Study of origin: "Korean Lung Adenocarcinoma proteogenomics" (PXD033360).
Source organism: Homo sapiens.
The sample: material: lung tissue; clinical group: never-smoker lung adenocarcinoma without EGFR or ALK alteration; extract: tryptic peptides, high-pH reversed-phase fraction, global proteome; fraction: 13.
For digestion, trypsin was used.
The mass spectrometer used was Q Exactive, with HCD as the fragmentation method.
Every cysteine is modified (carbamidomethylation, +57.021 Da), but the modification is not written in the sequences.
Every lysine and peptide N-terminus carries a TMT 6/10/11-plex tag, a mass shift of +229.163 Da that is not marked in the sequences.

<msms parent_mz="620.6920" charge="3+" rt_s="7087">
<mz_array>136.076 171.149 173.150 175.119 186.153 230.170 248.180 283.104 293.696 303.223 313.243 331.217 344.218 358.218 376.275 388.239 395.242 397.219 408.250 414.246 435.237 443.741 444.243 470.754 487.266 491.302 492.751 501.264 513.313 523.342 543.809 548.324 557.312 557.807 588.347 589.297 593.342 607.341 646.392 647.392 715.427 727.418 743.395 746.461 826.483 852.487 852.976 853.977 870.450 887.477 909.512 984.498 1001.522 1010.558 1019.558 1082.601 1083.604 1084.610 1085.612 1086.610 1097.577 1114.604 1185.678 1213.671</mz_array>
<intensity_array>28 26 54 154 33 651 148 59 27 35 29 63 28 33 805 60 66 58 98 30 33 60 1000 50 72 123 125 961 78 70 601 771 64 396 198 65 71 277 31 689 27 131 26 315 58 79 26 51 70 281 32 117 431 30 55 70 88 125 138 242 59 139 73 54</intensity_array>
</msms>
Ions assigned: 376.28 (y1 +K) | 491.30 (y2 +D) | 548.32 (y3 +G) | 647.39 (y4 +V) | 746.46 (y5 +V) | 293.70 (b3^2 +LRS) | 715.43 (b4 +E) | 358.22 (b4^2) | 887.48 (b6 +GD) | 444.24 (b6^2) | 1001.52 (b7 +N) | 501.26 (b7^2) | 1114.60 (b8 +I) | 557.81 (b8^2) | 1213.67 (b9 +V) | 607.34 (b9^2) | 870.45 (b6-NH3) | 435.24 (b6-H2O^2) | 984.50 (b7-NH3) | 492.75 (b7-NH3^2) | 1097.58 (b8-NH3) | 1086.61 (a8) | 1185.68 (a9) | 230.17 (intact tag)
ID: LRSEGDNIVVGDK
How sure: 0.99
Modified residues: only the fixed ones; Formula: C74[13C]8H140N20[15N]2O26; Precursor error: +1.3 ppm; Intensity explained: 70%; Bond coverage: 9 of 12; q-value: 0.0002; Protein match: Inositol 1,4,5-trisphosphate-gated calcium channel ITPR2 (ITPR2, Q14571); Residues: 169-181